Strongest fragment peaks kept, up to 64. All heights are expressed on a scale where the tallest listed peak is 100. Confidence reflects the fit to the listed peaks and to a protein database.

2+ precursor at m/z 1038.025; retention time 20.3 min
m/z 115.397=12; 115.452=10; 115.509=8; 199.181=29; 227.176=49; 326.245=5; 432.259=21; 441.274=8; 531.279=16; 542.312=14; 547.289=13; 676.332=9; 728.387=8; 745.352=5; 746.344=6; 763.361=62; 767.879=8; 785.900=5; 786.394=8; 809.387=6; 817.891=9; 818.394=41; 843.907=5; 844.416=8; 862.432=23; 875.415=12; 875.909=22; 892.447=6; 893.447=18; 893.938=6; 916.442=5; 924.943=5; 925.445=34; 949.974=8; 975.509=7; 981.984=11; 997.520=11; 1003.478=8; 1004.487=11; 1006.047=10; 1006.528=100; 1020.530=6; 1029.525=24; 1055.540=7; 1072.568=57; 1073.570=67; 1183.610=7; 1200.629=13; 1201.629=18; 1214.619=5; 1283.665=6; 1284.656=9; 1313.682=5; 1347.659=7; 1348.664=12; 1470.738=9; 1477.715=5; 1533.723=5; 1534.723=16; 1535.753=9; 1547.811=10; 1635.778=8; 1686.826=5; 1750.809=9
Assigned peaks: y3 at 432.259, y4 at 547.289, y5 at 676.332, y6 at 763.361, y7 at 862.432, y8 at 975.509, y9 at 1072.568, y10 at 1200.629, y11 at 1347.659, y13 at 1533.723, y14++ at 817.891, y16++ at 924.943, b2 at 227.176, b3 at 326.245, b4 at 441.274, b5 at 542.312, b7 at 728.387, b8 at 875.415, b9 at 1003.478, y6-H2O at 745.352, y6-NH3 at 746.344, y7-H2O at 844.416, y9-NH3 at 1055.540, y10-NH3 at 1183.610, y11-CH4SO at 1283.665, y14-NH3++ at 809.387, a2 at 199.181, precursor-NH3++ at 1029.525, y9 M+1 at 1073.570, y10 M+1 at 1201.629
Leading candidate: ILVDTGEM[Oxidation]QPIVSEDREK
Conf.: firm
Mods: oxidation on M8
Theoretical neutral mass: 2074.0252 Da
Intensity explained: 53%
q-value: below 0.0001
Protein: Metallo-beta-lactamase family protein (DVU_2310, Q729P0)
Location: 46-63
Precursor neutral mass: 2074.035 Da
Order taken from the database: G6-E7, R16-K18

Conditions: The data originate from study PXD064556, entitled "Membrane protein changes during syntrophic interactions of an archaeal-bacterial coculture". Species listed for the study: Nitratidesulfovibrio vulgaris str. Hildenborough and Methanococcus maripaludis S2. Experimental condition: material: whole cells; medium: CCMA medium, anaerobic, 37 °C; time: stationary phase. Proteolysis was carried out with trypsin. These are HCD spectra acquired on Orbitrap Exploris 480.